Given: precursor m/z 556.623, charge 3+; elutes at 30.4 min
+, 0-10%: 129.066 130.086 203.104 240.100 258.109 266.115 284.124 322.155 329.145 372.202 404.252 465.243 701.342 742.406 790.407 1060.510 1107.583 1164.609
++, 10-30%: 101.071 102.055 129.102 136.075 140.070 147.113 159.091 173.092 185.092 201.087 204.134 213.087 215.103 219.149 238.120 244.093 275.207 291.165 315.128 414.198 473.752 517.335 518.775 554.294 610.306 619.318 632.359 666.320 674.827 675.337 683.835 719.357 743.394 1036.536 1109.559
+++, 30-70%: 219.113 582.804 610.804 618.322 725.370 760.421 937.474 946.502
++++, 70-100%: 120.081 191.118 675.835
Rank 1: AFVDAGAVFDREVSGK (prob. 0.90)
Modifications: none
Elemental formula: C74H114N20O24
Matched intensity: 56%
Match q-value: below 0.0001
Protein match: Uncharacterized protein (Amuc_1786, B2UMP8)
Protein positions: 52-67
Observed mass: 1666.847 Da
Assignments: 191.12: a2, 675.84: y13²⁺, 120.08: F immonium, 618.32: y12²⁺, 725.37: y14²⁺, 219.11: b2, 582.80: y11²⁺, 937.47: y8, 102.06: E immonium, 129.10: y1-H2O, 315.13: int. DAGA, 1036.54: y9, 147.11: y1, 291.17: y3, 244.09: int. DAG, 101.07: int. AG-CO, 215.10: int. VD, 518.78: y9²⁺, 204.13: y2, 554.29: y10²⁺, 790.41: y7, 1164.61: y11, 130.09: y1-NH3, 1107.58: y10, 129.07: int. AG
Probably mixed in: ETAEQYWQDLEKK, charge 3, m/z 556.60; its peaks: 275.21: y2, 404.25: y3, 517.34: y4, 632.36: y5, 760.42: y6, 946.50: y7, 1109.56: y8

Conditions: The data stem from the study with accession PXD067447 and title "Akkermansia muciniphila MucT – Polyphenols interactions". Sample species: Akkermansia muciniphila ATCC BAA-835. Sample details: strain: MucT (ATCC BAA-835); material: cells; medium: basal medium; treatment: vehicle control; time: 21 h. Digestion enzyme: trypsin. Tandem mass spectra were obtained on Orbitrap Exploris 480 by means of HCD fragmentation.